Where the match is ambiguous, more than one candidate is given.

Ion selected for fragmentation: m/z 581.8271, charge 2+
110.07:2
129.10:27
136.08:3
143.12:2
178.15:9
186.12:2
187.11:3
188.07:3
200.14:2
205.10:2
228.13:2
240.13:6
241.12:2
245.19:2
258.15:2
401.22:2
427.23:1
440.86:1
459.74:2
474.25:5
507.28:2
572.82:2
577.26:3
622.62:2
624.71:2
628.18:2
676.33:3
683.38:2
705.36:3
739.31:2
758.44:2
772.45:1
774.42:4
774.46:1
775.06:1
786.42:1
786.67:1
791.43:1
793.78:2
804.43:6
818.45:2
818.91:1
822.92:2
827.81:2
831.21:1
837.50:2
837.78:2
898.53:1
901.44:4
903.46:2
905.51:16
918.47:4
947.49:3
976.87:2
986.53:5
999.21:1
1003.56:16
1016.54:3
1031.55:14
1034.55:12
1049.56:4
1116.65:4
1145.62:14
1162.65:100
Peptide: KEFGDKVNLL
Confidence: confident, 99%
Modifications: none
Molecular formula: C53H87N13O16
Calculated monoisotopic mass: 1161.6394 Da
Matched intensity: 59%
Bonds covered: 8 of 9
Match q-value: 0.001
Protein match: Peroxiredoxin-like 2A (PRXL2A, Q9BRX8)
Residues: 201-210
Order not fixed by the main ion series: G4-D5
Annotation:
y2: 245.19
y7: 758.44
y8: 905.51
y9: 1034.55
b2: 258.15
b5: 577.26
b6: 705.36
b7: 804.43
b8: 918.47
b8++: 459.74
b9: 1031.55
y9-H2O: 1016.54
b2-H2O: 240.13
b2-NH3: 241.12
b7-H2O: 786.42
b8-NH3: 901.44
b9-H2O++: 507.28
a9: 1003.56
parent-H2O++: 572.82
parent: 1162.65

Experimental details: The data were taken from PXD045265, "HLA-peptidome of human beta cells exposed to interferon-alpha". The sample originates from Homo sapiens. Experimental condition: strain: ECN90 beta-cell line; material: pancreatic beta cells; treatment: interferon-alpha; fraction: even HPLC fractions pool. Enzyme field: none; sample not digested. What were the spectra measured on? Q Exactive HF.